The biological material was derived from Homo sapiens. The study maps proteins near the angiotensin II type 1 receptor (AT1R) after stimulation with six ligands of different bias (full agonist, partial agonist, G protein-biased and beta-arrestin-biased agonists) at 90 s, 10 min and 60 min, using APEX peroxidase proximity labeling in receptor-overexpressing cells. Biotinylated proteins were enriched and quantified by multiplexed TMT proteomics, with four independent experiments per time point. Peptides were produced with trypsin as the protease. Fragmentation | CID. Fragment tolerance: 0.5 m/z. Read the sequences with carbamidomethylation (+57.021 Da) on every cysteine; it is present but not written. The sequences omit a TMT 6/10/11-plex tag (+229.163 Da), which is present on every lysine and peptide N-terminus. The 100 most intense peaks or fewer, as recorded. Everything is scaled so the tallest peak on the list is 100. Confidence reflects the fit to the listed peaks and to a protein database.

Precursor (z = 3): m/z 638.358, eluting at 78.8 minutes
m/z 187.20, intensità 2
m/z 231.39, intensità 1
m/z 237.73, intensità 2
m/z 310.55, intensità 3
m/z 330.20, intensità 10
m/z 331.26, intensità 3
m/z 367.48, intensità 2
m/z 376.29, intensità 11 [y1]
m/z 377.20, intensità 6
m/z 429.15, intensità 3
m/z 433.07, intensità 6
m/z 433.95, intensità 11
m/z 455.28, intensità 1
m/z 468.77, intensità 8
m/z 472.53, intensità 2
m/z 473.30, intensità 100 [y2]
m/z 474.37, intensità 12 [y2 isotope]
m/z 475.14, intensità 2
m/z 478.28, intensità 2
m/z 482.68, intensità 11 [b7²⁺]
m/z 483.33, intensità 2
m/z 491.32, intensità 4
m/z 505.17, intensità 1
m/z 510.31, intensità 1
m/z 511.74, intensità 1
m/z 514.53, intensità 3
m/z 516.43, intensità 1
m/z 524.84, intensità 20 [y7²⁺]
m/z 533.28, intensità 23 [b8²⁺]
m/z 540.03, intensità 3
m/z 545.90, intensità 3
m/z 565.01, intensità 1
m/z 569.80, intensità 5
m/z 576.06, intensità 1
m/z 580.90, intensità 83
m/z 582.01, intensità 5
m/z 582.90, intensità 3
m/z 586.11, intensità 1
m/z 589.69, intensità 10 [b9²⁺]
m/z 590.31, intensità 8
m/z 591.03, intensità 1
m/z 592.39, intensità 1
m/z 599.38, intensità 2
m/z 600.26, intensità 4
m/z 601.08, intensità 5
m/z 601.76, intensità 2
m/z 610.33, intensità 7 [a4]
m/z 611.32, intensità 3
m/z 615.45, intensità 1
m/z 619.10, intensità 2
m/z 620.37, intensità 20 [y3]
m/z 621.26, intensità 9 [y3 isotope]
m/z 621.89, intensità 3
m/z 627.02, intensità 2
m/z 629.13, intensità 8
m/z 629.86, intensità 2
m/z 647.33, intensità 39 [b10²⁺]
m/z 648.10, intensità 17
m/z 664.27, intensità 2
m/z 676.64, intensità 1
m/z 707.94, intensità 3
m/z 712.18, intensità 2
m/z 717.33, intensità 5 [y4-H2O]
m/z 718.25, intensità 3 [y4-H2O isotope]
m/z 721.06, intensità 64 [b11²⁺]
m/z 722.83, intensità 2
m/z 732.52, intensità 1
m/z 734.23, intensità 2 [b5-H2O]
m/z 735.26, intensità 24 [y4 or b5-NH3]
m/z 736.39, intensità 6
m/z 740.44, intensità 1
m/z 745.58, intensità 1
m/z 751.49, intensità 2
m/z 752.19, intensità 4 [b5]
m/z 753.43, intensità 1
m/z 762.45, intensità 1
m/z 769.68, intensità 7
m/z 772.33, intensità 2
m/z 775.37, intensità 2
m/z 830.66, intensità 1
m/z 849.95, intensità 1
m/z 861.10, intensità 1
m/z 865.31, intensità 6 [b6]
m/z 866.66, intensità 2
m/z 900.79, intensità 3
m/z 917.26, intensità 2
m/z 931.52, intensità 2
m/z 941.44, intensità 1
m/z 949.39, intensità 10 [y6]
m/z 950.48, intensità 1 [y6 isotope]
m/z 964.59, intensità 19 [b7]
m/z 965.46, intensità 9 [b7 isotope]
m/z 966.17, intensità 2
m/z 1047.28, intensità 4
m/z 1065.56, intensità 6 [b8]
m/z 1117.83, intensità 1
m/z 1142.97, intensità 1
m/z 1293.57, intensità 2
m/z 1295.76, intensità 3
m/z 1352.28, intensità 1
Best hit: M[+15.9949]GFGNLVTLDFPK
ID confidence: 99%
Also possible: none found
Modified residues: oxidation on M1 | Monoisotopic mass: 1912.0534 Da | Bond coverage: 8 of 12 | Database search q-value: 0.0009 | Protein's organism: Homo sapiens | Measured neutral mass: 1912.052 Da | Order not shown by the fragments: M1-N5